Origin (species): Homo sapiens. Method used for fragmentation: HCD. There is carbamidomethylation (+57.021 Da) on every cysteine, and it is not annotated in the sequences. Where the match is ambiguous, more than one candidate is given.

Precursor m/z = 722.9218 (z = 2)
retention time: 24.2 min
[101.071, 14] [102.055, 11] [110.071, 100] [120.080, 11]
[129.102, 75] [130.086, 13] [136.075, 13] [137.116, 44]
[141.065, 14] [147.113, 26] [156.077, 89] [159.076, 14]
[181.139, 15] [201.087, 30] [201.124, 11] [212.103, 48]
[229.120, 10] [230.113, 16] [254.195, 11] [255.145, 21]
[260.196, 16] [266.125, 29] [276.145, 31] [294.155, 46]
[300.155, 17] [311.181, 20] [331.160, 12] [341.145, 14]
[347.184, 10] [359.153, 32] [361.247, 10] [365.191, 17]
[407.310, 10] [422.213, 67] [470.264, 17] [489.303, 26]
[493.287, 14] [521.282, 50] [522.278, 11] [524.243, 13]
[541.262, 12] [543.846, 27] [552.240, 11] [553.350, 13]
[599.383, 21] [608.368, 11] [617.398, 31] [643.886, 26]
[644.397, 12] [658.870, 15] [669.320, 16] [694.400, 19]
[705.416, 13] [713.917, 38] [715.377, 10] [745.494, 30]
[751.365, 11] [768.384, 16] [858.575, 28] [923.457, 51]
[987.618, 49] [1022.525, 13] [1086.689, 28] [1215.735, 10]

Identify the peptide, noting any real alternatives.
GTAEVELKKGATLK (confident, 99%)

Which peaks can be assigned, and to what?
102.06 -> imm. E, 129.10 -> y1-H2O, 130.09 -> y1-NH3, 141.07 -> b2-H2O, 147.11 -> y1, 159.08 -> b2, 212.10 -> b3-H2O, 230.11 -> b3, 260.20 -> y2, 300.16 -> int(AEV), 331.16 -> a4, 341.15 -> b4-H2O, 359.15 -> b4, 361.25 -> y3, 470.26 -> b9-NH3++, 489.30 -> y5, 543.85 -> y10++, 599.38 -> y6-H2O, 608.37 -> y11++, 617.40 -> y6, 643.89 -> y12++, 713.92 -> precursor-H2O++, 745.49 -> y7, 858.58 -> y8, 987.62 -> y9, 1086.69 -> y10, 1215.74 -> y11